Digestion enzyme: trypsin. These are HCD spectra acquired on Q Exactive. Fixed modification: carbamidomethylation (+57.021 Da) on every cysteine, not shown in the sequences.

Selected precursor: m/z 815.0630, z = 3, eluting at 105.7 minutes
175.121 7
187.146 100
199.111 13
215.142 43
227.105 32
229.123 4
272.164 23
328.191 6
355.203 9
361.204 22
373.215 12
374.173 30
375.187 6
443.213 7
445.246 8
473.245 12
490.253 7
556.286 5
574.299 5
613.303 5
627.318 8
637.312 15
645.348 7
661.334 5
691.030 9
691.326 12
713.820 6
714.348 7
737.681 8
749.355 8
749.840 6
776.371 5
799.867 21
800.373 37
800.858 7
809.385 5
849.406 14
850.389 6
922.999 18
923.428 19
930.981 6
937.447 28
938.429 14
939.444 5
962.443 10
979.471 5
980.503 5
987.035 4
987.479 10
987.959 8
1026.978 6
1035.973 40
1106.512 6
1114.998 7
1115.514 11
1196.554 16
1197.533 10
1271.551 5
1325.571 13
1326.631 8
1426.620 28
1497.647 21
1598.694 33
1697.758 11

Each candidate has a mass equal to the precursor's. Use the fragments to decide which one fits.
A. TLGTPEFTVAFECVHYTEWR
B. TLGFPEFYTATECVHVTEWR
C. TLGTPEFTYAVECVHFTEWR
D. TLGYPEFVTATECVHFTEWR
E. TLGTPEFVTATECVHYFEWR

E, peptide TLGTPEFVTATECVHYFEWR. Matches among the b and y ions: 12 for A, 5 for B, 9 for C, 5 for D and 19 for E.

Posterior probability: 0.99
Assignments: 187.146 -> a2; 215.142 -> b2; 1035.973 -> y16²⁺; 800.373 -> y5; 1598.694 -> y12; 227.105 -> int(PE); 374.173 -> int(PEF); 937.447 -> y6; 1426.620 -> y10; 272.164 -> b3; 361.204 -> y2; 1497.647 -> y11; 799.867 -> y12²⁺; 1196.554 -> y8; 637.312 -> y4; 849.406 -> y13²⁺; 1325.571 -> y9; 199.111 -> int(TP); 373.215 -> b4; 473.245 -> int(PEFV); 1697.758 -> y13; 355.203 -> b4-H2O; 175.121 -> y1; 1114.998 -> y18²⁺; 490.253 -> y3; 713.820 -> y10²⁺; 1026.978 -> y16-H2O²⁺; 1106.512 -> y18-NH3²⁺; 809.385 -> prec-NH3³⁺